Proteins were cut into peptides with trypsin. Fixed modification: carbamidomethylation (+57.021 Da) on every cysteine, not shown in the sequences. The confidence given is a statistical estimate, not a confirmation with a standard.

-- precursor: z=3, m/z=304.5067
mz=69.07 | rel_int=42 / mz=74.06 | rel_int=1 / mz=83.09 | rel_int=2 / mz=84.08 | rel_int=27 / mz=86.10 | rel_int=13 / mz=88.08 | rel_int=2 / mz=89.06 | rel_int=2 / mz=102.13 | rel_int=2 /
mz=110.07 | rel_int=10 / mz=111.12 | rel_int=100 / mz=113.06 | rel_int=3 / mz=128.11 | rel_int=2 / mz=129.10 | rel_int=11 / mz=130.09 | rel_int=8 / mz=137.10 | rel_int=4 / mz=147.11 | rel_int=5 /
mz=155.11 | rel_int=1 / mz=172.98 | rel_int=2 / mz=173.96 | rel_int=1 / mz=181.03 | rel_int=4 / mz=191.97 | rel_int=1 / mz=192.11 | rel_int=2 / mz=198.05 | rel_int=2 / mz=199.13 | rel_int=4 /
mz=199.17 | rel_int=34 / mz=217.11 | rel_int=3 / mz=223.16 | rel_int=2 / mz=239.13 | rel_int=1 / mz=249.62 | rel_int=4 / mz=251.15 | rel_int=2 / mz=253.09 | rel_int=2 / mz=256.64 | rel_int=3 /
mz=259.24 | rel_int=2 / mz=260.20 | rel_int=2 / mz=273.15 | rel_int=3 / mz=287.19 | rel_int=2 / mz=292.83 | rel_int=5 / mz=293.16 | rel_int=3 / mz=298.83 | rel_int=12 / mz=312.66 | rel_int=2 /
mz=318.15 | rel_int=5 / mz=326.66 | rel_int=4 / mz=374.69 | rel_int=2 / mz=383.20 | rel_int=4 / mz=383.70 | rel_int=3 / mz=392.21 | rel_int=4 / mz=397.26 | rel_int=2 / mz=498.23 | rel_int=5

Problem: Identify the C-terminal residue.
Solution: Residue: lysine (K).

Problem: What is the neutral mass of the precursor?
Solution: 910.498 Da, the result of (m/z minus 1.00728) times 3.

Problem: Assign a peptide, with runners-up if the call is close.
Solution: KRDDHLK
ID confidence: near certain, 98%

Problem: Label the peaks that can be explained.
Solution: 84.08 = immonium K-NH3, 86.10 = immonium L/I, 298.83 = precursor-NH3^3+, 129.10 = y(1)-H2O, 110.07 = immonium H, 130.09 = y(1)-NH3, 498.23 = b(4)-NH3, 318.15 = b(5)-NH3^2+, 147.11 = y(1), 249.62 = b(4)-NH3^2+, 392.21 = y(6)^2+, 199.13 = y(3)^2+, 383.20 = b(6)^2+, 326.66 = b(5)^2+, 256.64 = y(4)^2+, 383.70 = y(6)-NH3^2+, 260.20 = y(2), 192.11 = b(3)-NH3^2+, 374.69 = b(6)-NH3^2+, 397.26 = y(3), 74.06 = y(1)^2+

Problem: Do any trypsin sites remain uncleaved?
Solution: 2, located after K1 and R2.

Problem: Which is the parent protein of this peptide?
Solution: Polyisoprenoid-binding protein (HK440_07125, A0A0J8GYW4, Helicobacter pylori), residues 79 to 85 (shared; other genes: 14).

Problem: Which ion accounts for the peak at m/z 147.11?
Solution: Peak m/z 147.11 -> y(1): the last residue (K), charge 1+.